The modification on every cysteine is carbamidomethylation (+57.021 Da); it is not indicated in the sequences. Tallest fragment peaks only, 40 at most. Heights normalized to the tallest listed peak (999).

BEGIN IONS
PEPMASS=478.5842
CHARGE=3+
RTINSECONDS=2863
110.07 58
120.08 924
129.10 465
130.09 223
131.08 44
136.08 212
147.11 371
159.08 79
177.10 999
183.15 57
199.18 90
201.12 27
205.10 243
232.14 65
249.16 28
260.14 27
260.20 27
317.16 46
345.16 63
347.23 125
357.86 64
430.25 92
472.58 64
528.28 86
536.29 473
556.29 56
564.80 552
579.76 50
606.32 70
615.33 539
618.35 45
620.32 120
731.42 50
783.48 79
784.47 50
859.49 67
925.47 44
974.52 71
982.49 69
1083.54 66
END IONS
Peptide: GFTGPDQLRDSLK [0.99]
Elemental formula: C62H100N18O21
Precursor error: -0.2 ppm
Bonds covered: 9 of 12
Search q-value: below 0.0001
Protein: Malate dehydrogenase (A0A7M7Q803)
Residues: 82-94
Protein's organism: Nasonia vitripennis
Precursor neutral mass: 1432.731 Da
Residues the ladder does not order: G1-F2, Q7-L8, R9-D10
Peaks accounted for: imm. F (120.08), y1-H2O+ (129.10), y1-NH3+ (130.09), int(TG-CO) (131.08), y1+ (147.11), int(TG) (159.08), a2+ (177.10), int(SL) (201.12), b2+ (205.10), y2+ (260.20), b4-H2O+ (345.16), y3+ (347.23), y7++ (430.25), parent-H2O+++ (472.58), y9++ (536.29), y10-NH3++ (556.29), y10++ (564.80), y11-H2O++ (606.32), y11++ (615.33), y5+ (618.35), y7+ (859.49), y8+ (974.52)

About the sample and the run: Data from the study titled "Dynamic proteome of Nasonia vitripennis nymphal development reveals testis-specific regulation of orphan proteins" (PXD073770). Derived from Nasonia vitripennis. Enzyme: trypsin. These spectra were measured on Q Exactive HF.